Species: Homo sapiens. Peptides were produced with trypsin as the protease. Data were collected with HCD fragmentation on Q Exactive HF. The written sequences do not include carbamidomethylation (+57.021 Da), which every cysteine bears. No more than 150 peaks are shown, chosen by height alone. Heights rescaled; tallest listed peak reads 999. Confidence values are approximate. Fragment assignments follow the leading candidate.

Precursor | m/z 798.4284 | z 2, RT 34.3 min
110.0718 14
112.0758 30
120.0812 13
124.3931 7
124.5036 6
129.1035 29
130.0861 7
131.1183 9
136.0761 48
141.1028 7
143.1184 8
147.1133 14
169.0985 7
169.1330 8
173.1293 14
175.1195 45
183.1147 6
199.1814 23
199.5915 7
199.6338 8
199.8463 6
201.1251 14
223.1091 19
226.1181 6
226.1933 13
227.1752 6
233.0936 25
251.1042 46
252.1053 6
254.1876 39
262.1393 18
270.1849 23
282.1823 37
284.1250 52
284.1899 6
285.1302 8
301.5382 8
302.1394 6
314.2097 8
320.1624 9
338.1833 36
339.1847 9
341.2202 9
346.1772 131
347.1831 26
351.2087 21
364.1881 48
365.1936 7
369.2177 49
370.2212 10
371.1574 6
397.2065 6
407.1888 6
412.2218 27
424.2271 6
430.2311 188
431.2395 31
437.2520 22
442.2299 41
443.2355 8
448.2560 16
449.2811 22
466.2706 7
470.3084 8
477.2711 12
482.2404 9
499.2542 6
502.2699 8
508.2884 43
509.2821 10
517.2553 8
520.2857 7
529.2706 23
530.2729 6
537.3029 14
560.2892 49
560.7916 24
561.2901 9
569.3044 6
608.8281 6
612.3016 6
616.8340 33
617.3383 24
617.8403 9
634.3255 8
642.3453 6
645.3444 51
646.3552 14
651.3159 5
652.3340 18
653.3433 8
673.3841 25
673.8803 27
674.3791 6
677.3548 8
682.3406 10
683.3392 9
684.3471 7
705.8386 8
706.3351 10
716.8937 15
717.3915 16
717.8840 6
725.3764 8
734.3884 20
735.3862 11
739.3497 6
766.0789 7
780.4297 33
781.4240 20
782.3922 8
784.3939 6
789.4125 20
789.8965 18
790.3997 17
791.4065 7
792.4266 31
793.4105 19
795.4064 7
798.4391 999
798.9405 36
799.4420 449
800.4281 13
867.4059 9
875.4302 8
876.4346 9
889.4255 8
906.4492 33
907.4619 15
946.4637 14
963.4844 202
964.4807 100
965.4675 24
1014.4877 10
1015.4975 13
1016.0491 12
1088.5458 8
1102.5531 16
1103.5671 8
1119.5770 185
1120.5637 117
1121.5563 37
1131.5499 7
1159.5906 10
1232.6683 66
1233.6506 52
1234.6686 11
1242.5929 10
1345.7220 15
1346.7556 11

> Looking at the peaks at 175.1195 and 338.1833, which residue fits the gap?
gap=163.0638; residue=tyrosine (Y); residue mass=163.0633

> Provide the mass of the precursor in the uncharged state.
Subtract 1.00728 from the m/z and multiply the result by 2: 1594.842 Da.

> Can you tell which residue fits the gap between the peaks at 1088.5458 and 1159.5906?
A residue mass of 71.0371, that of alanine (A), matches the observed gap of 71.0448.

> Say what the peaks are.
110.0718 -> immonium H | 120.0812 -> immonium F | 136.0761 -> immonium Y | 173.1293 -> internal SL-CO | 175.1195 -> y1+ | 183.1147 -> internal SL-H2O | 199.1814 -> internal LI-CO | 201.1251 -> internal SL | 223.1091 -> a2+ | 227.1752 -> internal LI | 233.0936 -> b2-H2O+ | 251.1042 -> b2+ | 252.1053 -> b2+ iso1 | 314.2097 -> internal SLI | 338.1833 -> y2+ | 339.1847 -> y2+ iso1 | 346.1772 -> b3-H2O+ | 347.1831 -> b3-H2O+ iso1 | 364.1881 -> b3+ | 365.1936 -> b3+ iso1 | 437.2520 -> y3+ | 477.2711 -> b4+ | 482.2404 -> y8++ | 508.2884 -> y4+ | 560.2892 -> y9++ | 560.7916 -> y9++ iso1 | 561.2901 -> y9++ iso2 | 616.8340 -> y10++ | 617.3383 -> y10++ iso1 | 617.8403 -> y10++ iso2 | 645.3444 -> y5+ | 673.3841 -> y11++ | 673.8803 -> y11++ iso1 | 674.3791 -> y11++ iso2 | 716.8937 -> y12++ | 717.3915 -> y12++ iso1 | 789.4125 -> precursor-H2O++ | 789.8965 -> precursor-NH3++ | 790.3997 -> precursor-NH3++ iso1 | 792.4266 -> y6+ | 889.4255 -> y7-NH3+ | 906.4492 -> y7+ | 946.4637 -> y8-NH3+ | 963.4844 -> y8+ | 964.4807 -> y8+ iso1 | 1088.5458 -> b9+ | 1102.5531 -> y9-NH3+ | 1119.5770 -> y9+ | 1159.5906 -> b10+ | 1232.6683 -> y10+ | 1345.7220 -> y11+

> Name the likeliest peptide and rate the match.
#1 YSLIK(+27.99)GNFHAVYR (90%)

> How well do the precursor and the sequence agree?
The theoretical value, m/z 798.4201, yields a relative error of +10.4 ppm.